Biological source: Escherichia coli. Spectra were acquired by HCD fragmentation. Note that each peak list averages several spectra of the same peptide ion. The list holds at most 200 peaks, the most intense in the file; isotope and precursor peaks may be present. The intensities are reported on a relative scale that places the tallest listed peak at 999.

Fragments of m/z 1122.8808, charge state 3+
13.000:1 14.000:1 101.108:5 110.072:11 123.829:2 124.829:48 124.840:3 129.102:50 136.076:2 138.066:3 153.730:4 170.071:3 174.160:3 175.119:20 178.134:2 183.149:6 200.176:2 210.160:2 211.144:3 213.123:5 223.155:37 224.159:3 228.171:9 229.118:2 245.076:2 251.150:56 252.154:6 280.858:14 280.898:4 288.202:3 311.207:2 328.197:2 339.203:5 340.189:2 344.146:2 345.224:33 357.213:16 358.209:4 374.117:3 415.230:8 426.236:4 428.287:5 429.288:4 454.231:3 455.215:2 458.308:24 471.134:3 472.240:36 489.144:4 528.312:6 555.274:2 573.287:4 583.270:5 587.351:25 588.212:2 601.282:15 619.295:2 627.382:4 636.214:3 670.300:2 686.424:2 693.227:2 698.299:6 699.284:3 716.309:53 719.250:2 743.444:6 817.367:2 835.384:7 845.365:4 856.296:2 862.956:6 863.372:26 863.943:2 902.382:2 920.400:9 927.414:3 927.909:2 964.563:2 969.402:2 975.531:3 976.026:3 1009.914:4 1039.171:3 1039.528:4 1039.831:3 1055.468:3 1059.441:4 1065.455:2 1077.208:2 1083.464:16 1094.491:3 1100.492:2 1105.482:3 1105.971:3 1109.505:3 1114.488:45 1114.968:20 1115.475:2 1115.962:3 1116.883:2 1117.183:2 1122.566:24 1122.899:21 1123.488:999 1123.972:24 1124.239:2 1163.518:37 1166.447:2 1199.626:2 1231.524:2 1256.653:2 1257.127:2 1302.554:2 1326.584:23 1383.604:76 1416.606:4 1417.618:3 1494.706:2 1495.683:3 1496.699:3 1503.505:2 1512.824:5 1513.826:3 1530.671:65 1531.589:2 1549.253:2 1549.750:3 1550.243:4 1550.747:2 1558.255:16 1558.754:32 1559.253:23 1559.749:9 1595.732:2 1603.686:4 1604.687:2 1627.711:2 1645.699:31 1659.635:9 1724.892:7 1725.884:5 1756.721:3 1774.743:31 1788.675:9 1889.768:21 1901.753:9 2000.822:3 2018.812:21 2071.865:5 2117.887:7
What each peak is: 358.209: y4, 415.230: y5 +G, 528.312: y6 +L, 627.382: y7 +V, 964.563: y10 +HTV, 1512.824: y15, 1724.892: y17 +PN(deam), 862.956: y17(2+), 975.531: y19(2+) +PK, 1199.626: y23(2+), 1257.127: y24(2+) +D, 1077.208: y30(3+), 251.150: b2 +HL, 969.402: b8, 1231.524: b10 +YV, 1302.554: b11 +A, 129.102: y1-18, 1549.750: y29-18(2+), 1496.699: b27-17(2+), 223.155: a2, 1116.883: p-18(3+), 1117.183: p-17(3+), 101.108: imm K, 110.072: imm H, 136.076: imm Y, 224.159: a2+i, 252.154: b2+i, 976.026: y19(2+)+i, 1513.826: y15+i, 1550.243: y29-18(2+)+i, 1550.747: y29-18(2+)+2i, 1725.884: y17+i
Match: HLPDEFDDYVAN(deam)PKPN(deam)GYQSIHTVVLGPGGK
Estimated probability: 90%
Backbone bonds with an ion: 14 of 30 | Source protein: GTP pyrophosphokinase (relA, P0AG20)